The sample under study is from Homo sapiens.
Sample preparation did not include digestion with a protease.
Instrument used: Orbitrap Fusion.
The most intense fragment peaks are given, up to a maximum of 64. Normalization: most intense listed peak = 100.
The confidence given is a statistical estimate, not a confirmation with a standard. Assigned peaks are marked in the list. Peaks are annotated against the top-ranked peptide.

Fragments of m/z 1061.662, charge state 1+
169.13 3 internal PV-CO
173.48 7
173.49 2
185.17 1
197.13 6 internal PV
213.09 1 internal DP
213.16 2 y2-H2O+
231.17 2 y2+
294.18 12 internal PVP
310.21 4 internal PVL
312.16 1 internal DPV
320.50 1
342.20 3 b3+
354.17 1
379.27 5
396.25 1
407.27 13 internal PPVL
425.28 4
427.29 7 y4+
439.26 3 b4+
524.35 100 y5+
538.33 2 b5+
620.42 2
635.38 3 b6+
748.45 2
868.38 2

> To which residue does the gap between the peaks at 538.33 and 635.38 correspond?
Gap: 97.05 | Match: proline (P) | Residue mass: 97.05

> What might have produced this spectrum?
LLDPVPPVLV
Confidence: almost certain
Runners-up: nothing close

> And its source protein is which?
Serine/threonine-protein kinase SIK2 (SIK2, Q9H0K1), residues 427 to 436.

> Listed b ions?
b3, b4, b5 and b6.

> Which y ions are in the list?
y2, y4 and y5.